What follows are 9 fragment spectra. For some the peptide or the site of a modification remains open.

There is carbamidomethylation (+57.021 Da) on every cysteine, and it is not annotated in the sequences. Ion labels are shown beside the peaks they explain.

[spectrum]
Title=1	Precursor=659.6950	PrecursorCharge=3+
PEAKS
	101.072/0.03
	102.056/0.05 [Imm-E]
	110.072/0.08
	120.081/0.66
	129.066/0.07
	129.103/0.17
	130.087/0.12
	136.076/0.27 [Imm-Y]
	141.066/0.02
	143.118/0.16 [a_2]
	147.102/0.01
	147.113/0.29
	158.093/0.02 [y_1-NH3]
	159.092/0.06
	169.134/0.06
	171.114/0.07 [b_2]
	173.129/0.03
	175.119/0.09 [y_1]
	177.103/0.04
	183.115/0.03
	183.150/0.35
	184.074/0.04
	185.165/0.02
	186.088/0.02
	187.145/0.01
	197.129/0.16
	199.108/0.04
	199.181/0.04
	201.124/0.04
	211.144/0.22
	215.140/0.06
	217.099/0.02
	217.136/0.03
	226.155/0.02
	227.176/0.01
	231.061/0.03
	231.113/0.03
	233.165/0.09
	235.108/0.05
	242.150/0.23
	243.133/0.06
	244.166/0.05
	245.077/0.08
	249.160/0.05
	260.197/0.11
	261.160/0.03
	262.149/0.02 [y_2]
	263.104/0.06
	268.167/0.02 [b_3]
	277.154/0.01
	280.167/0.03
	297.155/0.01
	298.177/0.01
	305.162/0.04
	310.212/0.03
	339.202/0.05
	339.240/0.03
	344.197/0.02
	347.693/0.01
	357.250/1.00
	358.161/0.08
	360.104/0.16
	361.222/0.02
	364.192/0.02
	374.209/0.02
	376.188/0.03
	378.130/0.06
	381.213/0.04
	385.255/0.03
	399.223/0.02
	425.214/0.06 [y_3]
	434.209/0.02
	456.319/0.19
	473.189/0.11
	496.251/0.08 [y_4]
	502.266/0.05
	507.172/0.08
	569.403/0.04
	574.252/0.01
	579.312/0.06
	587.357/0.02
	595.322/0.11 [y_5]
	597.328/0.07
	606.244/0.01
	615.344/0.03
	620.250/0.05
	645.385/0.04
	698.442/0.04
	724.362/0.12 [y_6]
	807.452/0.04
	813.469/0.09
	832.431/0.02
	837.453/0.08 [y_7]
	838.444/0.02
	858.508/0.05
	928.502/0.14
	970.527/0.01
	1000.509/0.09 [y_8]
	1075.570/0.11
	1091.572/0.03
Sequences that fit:
* AVPVTTPTPIYLEVAYSR (90%)
Molecular formula: C92H145N21O27
Bond coverage: 10 of 17

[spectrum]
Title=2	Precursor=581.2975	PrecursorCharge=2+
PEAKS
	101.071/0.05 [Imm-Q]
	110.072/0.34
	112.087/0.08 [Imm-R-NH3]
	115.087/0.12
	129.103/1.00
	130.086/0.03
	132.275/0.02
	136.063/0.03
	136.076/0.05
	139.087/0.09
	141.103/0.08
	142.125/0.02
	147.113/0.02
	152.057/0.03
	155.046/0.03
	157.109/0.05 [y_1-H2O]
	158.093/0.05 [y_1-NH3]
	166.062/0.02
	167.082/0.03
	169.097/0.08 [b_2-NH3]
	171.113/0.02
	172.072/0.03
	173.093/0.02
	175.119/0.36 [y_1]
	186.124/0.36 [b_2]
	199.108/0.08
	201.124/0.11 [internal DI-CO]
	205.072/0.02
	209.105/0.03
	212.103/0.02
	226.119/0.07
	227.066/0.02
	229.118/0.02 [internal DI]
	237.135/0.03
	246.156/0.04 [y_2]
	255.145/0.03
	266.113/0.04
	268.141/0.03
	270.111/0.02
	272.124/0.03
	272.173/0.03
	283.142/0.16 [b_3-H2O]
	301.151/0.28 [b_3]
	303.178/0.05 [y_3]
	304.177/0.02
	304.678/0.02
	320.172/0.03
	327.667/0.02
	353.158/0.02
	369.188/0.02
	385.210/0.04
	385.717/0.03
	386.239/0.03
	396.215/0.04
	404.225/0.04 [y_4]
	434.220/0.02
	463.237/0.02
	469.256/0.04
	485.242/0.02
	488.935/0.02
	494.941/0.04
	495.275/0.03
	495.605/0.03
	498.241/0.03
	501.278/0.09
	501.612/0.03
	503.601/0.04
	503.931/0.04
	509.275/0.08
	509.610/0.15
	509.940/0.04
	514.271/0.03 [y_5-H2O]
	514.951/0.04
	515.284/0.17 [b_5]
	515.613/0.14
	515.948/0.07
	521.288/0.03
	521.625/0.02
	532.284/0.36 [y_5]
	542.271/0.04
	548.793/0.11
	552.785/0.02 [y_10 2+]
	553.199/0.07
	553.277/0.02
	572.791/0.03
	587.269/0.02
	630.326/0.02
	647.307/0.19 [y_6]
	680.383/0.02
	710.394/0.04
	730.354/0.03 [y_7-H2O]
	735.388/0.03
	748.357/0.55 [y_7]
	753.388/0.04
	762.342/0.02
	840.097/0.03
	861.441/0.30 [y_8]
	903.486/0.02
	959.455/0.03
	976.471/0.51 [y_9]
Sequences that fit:
* GKDITDQTGAR (99%)
Molecular formula: C46H80N16O19
Bond coverage: 10 of 10

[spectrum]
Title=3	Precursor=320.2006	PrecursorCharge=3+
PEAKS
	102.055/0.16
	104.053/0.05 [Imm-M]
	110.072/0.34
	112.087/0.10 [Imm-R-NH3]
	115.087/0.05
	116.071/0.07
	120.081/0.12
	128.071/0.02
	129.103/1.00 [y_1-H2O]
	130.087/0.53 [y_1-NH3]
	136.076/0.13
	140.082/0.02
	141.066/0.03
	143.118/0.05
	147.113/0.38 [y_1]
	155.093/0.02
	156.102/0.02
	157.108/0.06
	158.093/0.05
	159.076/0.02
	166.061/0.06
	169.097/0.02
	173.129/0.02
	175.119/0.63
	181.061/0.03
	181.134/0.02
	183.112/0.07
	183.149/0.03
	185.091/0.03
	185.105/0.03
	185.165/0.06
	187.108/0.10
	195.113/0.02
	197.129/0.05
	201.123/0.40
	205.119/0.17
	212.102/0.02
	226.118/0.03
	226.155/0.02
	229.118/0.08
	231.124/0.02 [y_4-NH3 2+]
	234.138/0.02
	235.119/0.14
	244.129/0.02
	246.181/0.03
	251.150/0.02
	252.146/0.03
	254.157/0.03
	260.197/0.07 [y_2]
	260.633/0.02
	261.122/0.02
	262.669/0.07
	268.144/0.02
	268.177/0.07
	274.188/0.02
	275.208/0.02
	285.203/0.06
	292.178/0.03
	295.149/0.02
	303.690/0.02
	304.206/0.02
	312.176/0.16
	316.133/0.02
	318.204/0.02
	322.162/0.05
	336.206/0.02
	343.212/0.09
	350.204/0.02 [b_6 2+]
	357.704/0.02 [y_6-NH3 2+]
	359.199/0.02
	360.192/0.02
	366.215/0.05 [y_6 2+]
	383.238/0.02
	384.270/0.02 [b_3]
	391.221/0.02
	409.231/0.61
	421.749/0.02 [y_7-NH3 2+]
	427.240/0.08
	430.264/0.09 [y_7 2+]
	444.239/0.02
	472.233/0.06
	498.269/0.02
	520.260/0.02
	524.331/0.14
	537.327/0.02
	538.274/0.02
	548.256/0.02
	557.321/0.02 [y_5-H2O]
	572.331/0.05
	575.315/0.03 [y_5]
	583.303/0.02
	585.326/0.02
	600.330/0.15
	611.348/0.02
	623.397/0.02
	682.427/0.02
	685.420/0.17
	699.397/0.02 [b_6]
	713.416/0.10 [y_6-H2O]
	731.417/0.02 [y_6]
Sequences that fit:
* VKRPSMLK (98%)
Molecular formula: C42H79N13O10S
Bond coverage: 5 of 7

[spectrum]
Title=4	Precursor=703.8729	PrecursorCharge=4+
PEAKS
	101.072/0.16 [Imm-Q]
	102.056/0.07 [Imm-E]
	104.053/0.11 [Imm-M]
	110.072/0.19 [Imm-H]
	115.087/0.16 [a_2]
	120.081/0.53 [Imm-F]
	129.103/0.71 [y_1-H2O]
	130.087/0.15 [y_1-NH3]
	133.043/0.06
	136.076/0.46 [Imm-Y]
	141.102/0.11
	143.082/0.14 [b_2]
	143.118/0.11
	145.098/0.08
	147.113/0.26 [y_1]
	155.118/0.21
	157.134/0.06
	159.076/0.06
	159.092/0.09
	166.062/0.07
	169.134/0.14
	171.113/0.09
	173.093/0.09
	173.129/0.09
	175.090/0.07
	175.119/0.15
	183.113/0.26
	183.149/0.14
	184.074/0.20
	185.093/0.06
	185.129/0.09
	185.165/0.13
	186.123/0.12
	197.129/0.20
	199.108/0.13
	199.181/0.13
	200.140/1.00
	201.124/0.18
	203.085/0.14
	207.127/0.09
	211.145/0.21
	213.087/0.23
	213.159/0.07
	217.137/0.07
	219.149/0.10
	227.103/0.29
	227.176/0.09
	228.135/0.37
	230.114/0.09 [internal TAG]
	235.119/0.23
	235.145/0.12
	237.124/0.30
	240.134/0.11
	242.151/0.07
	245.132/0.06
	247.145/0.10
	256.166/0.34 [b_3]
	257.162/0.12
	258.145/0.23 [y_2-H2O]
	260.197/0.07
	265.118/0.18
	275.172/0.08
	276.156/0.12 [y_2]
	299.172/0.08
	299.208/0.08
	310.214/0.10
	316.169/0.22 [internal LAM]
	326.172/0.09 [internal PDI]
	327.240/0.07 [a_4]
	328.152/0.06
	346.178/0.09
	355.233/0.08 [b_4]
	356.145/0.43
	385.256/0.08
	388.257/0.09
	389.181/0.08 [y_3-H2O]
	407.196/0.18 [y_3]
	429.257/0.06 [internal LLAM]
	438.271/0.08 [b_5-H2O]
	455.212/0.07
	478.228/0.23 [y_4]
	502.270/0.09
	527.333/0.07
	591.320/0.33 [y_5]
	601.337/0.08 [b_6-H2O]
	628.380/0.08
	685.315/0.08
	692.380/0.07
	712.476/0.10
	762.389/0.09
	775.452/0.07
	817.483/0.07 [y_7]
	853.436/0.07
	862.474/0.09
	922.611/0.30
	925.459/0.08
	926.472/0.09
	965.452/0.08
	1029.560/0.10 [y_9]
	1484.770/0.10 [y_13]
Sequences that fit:
* AALVTYVTAGFPHPEQTPDILLAMEK (90%)
Molecular formula: C129H202N30O38S
Bond coverage: 11 of 25

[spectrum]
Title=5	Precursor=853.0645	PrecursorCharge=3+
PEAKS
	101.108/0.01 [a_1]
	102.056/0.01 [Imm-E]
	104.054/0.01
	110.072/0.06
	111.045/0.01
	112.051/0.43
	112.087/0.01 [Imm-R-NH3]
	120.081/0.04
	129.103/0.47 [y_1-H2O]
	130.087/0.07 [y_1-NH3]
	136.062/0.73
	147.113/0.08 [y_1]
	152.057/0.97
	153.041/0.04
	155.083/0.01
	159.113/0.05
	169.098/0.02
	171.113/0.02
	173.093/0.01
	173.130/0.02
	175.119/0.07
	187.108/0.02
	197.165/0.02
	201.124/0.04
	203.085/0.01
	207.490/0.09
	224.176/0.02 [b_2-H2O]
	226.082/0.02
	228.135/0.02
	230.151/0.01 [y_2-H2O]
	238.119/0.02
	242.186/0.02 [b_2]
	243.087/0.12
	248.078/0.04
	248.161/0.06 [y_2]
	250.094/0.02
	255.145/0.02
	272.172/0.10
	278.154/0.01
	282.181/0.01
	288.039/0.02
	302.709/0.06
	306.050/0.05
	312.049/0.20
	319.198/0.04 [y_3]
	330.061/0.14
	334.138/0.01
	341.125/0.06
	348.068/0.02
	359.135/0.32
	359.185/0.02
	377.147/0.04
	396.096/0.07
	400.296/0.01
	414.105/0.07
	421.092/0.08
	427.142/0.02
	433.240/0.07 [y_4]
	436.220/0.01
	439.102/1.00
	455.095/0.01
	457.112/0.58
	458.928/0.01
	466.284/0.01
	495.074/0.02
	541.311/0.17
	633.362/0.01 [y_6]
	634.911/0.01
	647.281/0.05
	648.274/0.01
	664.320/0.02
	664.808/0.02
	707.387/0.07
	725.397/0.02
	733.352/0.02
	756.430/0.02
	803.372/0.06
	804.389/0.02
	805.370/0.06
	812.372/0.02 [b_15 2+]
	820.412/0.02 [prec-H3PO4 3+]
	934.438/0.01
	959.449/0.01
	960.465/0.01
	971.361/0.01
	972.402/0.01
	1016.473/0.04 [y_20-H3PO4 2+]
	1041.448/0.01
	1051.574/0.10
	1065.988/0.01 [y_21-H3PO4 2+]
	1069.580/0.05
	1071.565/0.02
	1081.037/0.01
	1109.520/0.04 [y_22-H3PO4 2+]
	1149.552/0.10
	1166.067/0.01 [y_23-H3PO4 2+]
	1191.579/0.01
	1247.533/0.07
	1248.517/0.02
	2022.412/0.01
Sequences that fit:
* KLSVSGNNEQARDS[Phospho]GAETSINATK (35%)
* KLSVS[Phospho]GNNEQARDSGAETSINATK (25%)
* KLSVSGNNEQARDSGAET[Phospho]SINATK (20%)
Too few site-determining ions to place the modification firmly.

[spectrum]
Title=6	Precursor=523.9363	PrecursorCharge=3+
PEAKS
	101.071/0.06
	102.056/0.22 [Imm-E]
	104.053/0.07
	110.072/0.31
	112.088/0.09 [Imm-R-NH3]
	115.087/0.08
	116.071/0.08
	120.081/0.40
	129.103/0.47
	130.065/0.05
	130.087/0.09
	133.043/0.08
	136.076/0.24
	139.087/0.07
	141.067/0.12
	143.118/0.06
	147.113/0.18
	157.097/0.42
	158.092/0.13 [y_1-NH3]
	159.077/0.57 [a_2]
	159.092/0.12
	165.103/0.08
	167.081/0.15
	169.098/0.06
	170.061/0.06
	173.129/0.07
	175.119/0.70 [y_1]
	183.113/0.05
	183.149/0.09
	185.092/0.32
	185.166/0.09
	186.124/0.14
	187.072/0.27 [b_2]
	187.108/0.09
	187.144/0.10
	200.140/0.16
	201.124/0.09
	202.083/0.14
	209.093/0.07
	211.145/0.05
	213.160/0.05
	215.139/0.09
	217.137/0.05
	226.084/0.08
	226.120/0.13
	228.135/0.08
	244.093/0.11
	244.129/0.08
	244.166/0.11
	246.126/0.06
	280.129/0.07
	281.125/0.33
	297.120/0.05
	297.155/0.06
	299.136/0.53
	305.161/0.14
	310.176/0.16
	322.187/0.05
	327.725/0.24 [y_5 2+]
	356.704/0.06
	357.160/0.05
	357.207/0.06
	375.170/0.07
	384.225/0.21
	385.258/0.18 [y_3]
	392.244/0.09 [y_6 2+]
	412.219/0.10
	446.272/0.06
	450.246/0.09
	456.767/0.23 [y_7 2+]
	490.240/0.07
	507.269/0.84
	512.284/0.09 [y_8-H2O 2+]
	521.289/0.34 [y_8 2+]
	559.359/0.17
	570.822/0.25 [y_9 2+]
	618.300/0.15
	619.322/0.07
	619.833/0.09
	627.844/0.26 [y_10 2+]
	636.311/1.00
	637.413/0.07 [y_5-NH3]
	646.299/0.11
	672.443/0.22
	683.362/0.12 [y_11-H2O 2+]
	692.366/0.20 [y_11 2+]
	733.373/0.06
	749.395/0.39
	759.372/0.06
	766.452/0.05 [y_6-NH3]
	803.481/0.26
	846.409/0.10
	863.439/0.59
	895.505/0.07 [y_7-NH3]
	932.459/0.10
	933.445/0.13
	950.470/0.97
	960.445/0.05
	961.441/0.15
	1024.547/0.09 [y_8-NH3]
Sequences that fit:
* DAENVEEELRPLR (99%)
Molecular formula: C65H108N20O25
Bond coverage: 9 of 12

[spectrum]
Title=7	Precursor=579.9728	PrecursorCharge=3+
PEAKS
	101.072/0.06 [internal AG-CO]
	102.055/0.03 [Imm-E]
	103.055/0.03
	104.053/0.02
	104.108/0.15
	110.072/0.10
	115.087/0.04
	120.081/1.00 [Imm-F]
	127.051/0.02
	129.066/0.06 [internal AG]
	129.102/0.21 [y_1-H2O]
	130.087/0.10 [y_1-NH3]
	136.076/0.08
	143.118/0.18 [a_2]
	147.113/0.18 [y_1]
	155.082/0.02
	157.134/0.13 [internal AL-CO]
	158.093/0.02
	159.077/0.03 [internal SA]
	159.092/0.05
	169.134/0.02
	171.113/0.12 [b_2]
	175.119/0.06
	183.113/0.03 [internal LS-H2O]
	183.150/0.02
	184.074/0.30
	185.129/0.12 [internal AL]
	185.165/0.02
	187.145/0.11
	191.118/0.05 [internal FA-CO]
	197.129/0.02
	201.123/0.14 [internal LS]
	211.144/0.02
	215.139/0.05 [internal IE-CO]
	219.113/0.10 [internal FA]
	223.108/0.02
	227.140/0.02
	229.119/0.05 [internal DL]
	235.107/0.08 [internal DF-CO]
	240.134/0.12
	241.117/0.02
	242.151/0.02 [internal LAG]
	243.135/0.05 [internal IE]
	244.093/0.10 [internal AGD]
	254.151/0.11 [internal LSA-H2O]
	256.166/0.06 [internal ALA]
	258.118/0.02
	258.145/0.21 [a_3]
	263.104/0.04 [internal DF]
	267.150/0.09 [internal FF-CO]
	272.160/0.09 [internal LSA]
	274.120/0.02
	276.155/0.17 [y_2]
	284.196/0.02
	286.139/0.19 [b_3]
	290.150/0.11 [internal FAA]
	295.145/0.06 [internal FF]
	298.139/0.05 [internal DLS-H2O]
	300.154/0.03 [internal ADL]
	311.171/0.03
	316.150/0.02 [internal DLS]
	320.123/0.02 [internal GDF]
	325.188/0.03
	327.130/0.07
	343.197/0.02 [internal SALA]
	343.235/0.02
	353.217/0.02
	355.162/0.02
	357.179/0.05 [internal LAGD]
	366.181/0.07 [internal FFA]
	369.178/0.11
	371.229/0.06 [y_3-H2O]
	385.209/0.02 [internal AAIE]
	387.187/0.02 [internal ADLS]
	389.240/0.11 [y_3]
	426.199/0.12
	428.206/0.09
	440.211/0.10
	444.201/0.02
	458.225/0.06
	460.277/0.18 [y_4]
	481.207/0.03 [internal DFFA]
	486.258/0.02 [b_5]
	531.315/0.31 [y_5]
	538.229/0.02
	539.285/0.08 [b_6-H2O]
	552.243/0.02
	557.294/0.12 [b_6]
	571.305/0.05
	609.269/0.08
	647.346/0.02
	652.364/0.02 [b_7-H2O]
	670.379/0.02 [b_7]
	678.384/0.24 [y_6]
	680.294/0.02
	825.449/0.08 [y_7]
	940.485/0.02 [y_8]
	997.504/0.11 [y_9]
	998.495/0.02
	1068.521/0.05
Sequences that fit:
* VADLSALAGDFFAAIEK (99%)
Molecular formula: C80H124N18O25
Bond coverage: 14 of 16

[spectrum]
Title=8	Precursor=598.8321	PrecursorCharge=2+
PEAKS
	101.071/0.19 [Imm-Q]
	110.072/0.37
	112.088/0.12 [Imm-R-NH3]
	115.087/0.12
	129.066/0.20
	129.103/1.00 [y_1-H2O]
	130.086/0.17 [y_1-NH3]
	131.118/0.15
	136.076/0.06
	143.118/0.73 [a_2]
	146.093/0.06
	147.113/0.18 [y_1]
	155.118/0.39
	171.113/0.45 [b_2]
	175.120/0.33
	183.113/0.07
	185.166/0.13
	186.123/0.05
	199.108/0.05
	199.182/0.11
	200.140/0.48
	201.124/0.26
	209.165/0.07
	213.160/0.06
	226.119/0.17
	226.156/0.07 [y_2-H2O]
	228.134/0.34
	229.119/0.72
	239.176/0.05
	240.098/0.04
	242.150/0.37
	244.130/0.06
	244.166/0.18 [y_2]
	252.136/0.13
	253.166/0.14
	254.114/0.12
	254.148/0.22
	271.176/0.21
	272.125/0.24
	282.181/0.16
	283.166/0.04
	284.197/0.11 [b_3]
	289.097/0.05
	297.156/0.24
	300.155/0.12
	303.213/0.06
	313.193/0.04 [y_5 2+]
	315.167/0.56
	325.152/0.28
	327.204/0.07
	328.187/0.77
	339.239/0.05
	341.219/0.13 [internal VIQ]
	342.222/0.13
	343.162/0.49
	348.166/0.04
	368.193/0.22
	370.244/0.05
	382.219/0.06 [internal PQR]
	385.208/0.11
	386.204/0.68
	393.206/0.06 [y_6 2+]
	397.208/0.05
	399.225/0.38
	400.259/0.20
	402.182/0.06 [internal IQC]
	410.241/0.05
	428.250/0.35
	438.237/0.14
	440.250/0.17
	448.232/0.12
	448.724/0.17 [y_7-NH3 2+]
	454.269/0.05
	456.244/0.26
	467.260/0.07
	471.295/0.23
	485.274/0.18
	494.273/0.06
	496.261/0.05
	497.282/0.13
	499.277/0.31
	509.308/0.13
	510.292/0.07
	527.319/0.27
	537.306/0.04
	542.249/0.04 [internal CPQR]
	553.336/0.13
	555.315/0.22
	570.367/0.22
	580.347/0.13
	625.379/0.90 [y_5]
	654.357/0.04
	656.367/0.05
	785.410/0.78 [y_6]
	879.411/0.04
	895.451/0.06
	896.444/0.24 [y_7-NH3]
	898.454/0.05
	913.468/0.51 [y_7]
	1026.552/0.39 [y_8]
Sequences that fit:
* AVIQCPQRPK (99%)
Molecular formula: C51H89N17O14S
Bond coverage: 6 of 9

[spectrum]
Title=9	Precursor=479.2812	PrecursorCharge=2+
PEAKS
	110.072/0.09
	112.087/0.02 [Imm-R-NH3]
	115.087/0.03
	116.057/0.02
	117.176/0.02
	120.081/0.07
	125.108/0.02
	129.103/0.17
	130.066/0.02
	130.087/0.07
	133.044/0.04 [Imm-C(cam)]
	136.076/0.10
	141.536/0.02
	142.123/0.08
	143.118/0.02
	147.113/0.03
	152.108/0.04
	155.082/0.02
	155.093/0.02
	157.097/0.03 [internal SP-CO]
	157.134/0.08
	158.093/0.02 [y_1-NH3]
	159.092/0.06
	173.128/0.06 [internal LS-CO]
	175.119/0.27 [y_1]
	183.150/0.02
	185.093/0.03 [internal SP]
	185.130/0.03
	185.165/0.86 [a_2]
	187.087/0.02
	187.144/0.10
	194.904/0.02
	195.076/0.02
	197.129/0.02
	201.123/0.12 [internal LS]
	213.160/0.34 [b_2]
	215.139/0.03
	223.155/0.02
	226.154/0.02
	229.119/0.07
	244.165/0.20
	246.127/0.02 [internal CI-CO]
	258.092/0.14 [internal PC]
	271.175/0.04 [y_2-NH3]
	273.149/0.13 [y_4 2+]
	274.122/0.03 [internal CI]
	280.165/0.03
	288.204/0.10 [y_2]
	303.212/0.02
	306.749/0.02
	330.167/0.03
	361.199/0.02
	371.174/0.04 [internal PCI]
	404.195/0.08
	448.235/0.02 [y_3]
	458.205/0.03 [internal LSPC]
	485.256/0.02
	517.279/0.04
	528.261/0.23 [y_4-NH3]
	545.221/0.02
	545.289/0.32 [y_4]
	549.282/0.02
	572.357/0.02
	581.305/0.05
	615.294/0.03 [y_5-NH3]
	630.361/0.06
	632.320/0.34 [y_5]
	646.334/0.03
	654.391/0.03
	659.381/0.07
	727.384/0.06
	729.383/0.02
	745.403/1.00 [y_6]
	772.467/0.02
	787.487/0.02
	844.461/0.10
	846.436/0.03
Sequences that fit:
* IVLSPCIR (99%)
Molecular formula: C42H76N12O11S
Bond coverage: 6 of 7

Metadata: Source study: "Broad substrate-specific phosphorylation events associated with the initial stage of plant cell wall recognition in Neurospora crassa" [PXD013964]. Sample source (organism): Neurospora crassa. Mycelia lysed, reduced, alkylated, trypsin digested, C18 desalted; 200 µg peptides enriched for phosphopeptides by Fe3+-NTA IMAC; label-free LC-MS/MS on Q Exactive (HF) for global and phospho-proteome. The enzyme used for digestion was trypsin.